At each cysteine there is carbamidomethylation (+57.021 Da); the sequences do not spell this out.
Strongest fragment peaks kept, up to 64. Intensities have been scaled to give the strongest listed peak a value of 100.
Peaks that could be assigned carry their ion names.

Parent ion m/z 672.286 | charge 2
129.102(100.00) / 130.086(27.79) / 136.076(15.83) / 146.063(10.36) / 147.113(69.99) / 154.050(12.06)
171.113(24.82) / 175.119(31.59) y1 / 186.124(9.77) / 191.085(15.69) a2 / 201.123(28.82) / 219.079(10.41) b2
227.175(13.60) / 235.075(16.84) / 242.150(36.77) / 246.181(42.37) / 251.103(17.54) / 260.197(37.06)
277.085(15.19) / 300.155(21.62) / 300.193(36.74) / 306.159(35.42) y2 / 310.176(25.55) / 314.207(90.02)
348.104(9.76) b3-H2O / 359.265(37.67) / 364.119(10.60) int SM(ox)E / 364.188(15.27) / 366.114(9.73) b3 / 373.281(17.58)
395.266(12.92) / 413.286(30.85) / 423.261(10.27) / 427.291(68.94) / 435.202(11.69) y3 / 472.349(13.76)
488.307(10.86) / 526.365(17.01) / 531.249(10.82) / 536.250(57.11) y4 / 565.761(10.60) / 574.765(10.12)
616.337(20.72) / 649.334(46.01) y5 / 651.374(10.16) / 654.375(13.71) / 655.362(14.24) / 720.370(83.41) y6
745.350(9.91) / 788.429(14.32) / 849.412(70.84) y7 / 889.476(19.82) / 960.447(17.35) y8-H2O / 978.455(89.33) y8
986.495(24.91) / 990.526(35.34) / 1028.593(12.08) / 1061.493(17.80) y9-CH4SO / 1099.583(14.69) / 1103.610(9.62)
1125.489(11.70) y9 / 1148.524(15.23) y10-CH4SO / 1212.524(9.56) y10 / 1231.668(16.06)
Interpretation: MSM(ox)EEAITEMR
Estimated probability: 0.90
Alternative assignments: M(ox)SMEEAITEMR - 0.05
The doubt is over which residue is modified.
PTMs: oxidation on M3 | Bond coverage: 10 of 10 | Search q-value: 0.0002 | Neutral mass: 1342.557 Da
Likely also present: IGALTTHYEIVK [z=2] - y1 147.11; b2 171.11; b3 242.15; y2 246.18; y3 359.27; y4 488.31; y5 651.37; y6 788.43; y7 889.48; b9 986.50; y8 990.53; b10 1099.58; y9 1103.61; y11 1231.67

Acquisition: Experimental condition: organism: Metallosphaera javensis and Candidatus Micrarchaeota ARM-1; material: whole cells; treatment: co-culture with symbiont ARM-1. Enzyme: trypsin. Fragmentation: HCD; instrument: Orbitrap Exploris 480.